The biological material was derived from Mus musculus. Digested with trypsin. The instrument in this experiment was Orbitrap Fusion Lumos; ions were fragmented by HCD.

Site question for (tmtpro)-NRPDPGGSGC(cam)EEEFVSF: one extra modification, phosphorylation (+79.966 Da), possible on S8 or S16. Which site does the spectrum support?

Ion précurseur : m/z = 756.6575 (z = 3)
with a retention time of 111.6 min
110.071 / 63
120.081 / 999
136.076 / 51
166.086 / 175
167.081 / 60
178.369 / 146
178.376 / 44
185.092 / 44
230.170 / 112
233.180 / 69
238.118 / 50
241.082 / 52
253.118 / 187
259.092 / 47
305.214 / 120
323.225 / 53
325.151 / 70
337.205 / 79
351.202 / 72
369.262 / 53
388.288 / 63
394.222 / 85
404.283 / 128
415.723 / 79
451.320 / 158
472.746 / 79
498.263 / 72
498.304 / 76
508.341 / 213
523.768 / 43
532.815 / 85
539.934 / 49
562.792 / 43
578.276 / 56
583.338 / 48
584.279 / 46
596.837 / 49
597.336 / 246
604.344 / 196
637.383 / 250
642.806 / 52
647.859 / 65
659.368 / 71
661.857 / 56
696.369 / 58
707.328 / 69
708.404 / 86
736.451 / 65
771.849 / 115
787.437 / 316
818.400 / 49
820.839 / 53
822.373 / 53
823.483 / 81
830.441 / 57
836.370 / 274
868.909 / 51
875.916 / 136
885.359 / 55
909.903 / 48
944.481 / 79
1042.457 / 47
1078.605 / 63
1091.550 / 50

Modification site S8, peptide (tmtpro)-NRPDPGGS(ph)GC(cam)EEEFVSF. y2 at 253.118, b12²⁺ at 820.839 and b13²⁺ at 885.359 can be explained by S8 but not by S16.

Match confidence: firm, 99%
Fragment matches: imm(F) = 120.08; y1 = 166.09; y2 = 253.12; cleaved tag = 305.21; b4²⁺ = 394.22; b9-H3PO4²⁺ = 562.79; b10-H3PO4²⁺ = 642.81; b11-H3PO4²⁺ = 707.33; b12-H3PO4²⁺ = 771.85; b4 = 787.44; b12²⁺ = 820.84; b13-H3PO4²⁺ = 836.37; b13²⁺ = 885.36; b14-H3PO4²⁺ = 909.90